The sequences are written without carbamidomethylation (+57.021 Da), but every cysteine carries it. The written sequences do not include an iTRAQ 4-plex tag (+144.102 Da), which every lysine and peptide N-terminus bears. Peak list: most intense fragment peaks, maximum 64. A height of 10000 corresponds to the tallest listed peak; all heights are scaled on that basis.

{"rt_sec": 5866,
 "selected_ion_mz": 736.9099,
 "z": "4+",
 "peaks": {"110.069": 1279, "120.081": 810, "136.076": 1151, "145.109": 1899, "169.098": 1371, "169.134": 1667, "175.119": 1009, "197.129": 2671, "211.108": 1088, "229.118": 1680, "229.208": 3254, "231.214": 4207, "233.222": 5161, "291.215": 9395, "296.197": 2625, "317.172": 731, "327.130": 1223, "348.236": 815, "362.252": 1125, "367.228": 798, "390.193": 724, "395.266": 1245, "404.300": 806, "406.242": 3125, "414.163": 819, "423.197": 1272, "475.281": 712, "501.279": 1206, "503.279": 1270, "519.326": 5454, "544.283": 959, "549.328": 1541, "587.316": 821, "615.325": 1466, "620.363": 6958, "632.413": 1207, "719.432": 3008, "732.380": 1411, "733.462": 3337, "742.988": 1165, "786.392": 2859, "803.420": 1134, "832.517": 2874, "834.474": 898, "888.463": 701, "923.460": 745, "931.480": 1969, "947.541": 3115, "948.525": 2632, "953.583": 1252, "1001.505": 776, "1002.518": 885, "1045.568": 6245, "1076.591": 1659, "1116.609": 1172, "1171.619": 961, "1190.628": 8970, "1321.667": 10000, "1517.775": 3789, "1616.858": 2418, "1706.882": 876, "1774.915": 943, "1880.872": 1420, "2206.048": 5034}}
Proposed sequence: HGPLALVDENMPVVVIAPNDSLLDK
Confidence: confident
PTMs: only the fixed ones | Calculated monoisotopic mass: 2943.5983 Da | Error: +4.1 ppm | Matched intensity: 64% | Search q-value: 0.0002 | Protein: Glutamine--fructose-6-phosphate aminotransferase [isomerizing] (glmS, Q5F584) | Protein positions: 508-532 | Species: Neisseria gonorrhoeae | Precursor neutral mass: 2943.610 Da
Ions assigned:
- 291.215: y(1) +K
- 406.242: y(2) +D
- 519.326: y(3) +L
- 632.413: y(4) +L
- 719.432: y(5) +S
- 834.474: y(6) +D
- 948.525: y(7) +N
- 1045.568: y(8) +P
- 1116.609: y(9) +A
- 549.328: b(4)
- 620.363: b(5) +A
- 367.228: b(6) 2+ +L
- 832.517: b(7) +V
- 947.541: b(8) +D
- 1076.591: b(9) +E
- 1190.628: b(10) +N
- 1321.667: b(11) +M
- 1517.775: b(13) +PV
- 1616.858: b(14) +V
- 931.480: y(7)-NH3
- 169.098: int(AP)
- 169.134: int(PV-CO)
- 197.129: int(PV)
- 229.118: int(LD)
- 296.197: int(PVV)
- 327.130: int(PND)
- 395.266: int(PLAL)
- 414.163: int(PNDS)
- 110.069: immonium H
- 145.109: intact tag

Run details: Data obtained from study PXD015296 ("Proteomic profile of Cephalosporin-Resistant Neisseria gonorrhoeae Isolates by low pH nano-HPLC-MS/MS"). Sampled organism(s): Neisseria gonorrhoeae. enzyme=trypsin. Instrument for these spectra: Q Exactive.